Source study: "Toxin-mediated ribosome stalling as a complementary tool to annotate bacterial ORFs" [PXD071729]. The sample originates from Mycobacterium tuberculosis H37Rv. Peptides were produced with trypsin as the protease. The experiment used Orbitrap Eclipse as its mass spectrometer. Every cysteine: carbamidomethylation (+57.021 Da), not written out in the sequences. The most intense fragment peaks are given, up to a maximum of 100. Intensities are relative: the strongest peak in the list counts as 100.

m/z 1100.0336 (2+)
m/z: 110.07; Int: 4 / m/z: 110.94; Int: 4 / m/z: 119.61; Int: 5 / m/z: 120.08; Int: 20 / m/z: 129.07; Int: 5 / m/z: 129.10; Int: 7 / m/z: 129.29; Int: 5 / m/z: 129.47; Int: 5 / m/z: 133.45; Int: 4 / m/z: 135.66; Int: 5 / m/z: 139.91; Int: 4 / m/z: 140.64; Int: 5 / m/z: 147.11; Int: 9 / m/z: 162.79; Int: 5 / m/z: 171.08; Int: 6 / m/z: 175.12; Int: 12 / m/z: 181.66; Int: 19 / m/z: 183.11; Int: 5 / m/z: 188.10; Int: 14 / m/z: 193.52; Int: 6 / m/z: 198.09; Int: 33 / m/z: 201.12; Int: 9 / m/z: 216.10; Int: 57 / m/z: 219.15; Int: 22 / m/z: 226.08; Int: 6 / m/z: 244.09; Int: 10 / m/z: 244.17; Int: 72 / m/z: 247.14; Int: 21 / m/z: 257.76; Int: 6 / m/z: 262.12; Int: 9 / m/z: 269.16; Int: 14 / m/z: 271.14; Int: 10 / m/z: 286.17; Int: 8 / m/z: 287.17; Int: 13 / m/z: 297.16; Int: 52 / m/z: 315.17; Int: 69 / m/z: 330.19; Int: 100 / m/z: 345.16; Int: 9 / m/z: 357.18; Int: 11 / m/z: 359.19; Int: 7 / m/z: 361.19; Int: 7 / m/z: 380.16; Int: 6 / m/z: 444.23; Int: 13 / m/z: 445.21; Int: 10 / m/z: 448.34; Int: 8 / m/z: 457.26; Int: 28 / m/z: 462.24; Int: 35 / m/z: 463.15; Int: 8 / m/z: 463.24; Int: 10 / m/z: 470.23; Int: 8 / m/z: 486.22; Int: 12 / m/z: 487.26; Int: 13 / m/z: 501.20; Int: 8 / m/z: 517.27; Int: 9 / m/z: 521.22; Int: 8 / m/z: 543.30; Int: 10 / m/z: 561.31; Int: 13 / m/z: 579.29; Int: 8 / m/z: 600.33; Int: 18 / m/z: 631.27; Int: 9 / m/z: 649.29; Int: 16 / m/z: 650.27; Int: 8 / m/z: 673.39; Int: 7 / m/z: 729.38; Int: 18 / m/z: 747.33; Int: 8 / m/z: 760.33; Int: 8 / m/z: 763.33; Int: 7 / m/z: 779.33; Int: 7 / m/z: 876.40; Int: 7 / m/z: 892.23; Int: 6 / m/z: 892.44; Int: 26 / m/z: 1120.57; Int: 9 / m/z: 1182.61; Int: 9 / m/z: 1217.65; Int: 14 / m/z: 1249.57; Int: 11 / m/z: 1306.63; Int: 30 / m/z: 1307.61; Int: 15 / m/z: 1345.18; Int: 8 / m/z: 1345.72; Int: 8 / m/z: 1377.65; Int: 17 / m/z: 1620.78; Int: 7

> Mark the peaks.
147.11 y1 +K
244.17 y2 +P
359.19 y3 +D
487.26 y4 +Q
600.33 y5 +L
729.38 y6 +E
892.44 y7 +Y
1120.57 y9 +EV
1249.57 y10 +E
1306.63 y11 +G
1377.65 y12 +A
216.10 b2 +NT
315.17 b3 +V
462.24 b4 +F
561.31 b5 +V
1307.61 b12
129.10 y1-H2O
470.23 y4-NH3
1620.78 y14-H2O
198.09 b2-H2O
297.16 b3-H2O
444.23 b4-H2O
445.21 b4-NH3
543.30 b5-H2O
188.10 a2
287.17 a3
129.07 AG internal
183.11 TV-H2O internal
201.12 TV internal
219.15 VF-CO internal
244.09 QD internal
247.14 VF internal
262.12 FN internal
357.18 LQD internal
361.19 VFN internal
486.22 ELQD internal
521.22 EEVY internal
120.08 imm. F

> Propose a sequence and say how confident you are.
NTVFVFNAGEEVYELQDPK
Assignment confidence: high

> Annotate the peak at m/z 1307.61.
The ion observed at m/z 1307.61 is b12. It represents the first 12 residues (NTVFVFNAGEEV), charge 1+.

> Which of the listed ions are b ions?
b2, b3, b4, b5 and b12.

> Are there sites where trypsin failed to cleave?
No missed cleavages.